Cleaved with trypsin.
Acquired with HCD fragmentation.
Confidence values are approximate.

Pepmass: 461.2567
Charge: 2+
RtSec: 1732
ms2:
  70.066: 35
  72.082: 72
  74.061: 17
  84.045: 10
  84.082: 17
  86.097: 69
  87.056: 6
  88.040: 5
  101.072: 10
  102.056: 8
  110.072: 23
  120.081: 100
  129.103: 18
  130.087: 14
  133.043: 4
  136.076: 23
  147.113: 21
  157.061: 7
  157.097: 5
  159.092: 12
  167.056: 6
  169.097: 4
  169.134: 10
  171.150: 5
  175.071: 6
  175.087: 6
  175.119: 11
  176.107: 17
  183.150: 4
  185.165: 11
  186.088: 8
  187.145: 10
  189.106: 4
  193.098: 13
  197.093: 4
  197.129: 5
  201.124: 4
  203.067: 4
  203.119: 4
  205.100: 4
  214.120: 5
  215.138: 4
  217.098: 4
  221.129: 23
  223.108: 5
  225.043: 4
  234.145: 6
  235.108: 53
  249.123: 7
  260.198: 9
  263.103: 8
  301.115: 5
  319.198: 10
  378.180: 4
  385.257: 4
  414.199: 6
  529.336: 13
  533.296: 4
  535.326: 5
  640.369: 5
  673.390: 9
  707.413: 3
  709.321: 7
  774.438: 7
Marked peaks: 147.113 is y1, 260.198 is y2, 673.390 is y6, 774.438 is y7, 249.123 is b2, 129.103 is y1-H2O, 130.087 is y1-NH3, 221.129 is a2, 301.115 is int. NAD, 414.199 is int. NADL, 74.061 is T immonium, 84.082 is K-NH3 immonium, 86.097 is L/I immonium, 87.056 is N immonium, 88.040 is D immonium, 120.081 is F immonium
Proposed peptides:
#1 FTNADLIK, fairly confident
Mods: none | Molecular formula: C42H68N10O13 | Theoretical neutral mass: 920.4967 Da | Intensity explained: 40% | Bond coverage: 4 of 7 | Order taken from the database: N3-L6